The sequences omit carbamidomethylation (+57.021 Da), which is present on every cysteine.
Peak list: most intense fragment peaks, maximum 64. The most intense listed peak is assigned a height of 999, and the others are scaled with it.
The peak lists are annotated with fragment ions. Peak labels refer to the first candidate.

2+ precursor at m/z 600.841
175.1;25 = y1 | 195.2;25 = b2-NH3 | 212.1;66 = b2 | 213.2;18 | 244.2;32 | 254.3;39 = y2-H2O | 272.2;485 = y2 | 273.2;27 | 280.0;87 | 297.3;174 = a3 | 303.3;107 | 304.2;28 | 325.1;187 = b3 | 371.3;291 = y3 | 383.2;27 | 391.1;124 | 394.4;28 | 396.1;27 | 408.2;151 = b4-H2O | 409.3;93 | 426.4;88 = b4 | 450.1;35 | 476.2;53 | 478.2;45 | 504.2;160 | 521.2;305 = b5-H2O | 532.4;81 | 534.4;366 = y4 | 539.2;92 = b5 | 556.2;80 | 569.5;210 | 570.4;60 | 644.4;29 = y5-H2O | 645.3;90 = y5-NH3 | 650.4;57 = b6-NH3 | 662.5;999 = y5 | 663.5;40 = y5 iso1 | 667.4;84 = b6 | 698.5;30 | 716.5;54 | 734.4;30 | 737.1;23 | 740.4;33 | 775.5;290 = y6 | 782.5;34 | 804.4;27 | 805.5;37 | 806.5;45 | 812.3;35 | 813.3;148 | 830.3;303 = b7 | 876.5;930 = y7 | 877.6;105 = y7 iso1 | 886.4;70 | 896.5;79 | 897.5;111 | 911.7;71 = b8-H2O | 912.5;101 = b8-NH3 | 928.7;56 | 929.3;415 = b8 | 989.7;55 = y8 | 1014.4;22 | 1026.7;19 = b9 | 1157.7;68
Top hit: (+26)-QGITIQYVPR
ID confidence: 90%
Alternative assignments: none
PTMs: an acetaldehyde adduct on the N-terminus
Backbone bonds with an ion: 8 of 9
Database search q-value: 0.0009
From protein: Putative TrmH family tRNA/rRNA methyltransferase YacO (yacO, Q06753)
Location: 48-57
Species: Bacillus subtilis
Residues whose order the peaks leave open: Q1-G2

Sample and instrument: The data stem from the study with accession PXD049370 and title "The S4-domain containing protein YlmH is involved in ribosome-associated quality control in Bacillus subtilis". This sample is of Bacillus subtilis subsp. subtilis str. 168 origin. The study looks for new ribosome rescue factors in Bacillus subtilis and identifies YlmH as a ribosome-associated quality control factor. Proteomics of anti-FLAG pull-downs (YlmH-FLAG, other tagged proteins and an untagged control) confirmed that YlmH co-purifies with 50S ribosomal subunit proteins. Conditions of this sample: strain: 168; material: cells; medium: LB; extract: anti-FLAG affinity pull-down, in-gel tryptic digest. The protein sample was treated with trypsin for digestion. Data acquired on Q Exactive Plus. Fragments were measured at unit resolution, so match them within 0.5 m/z.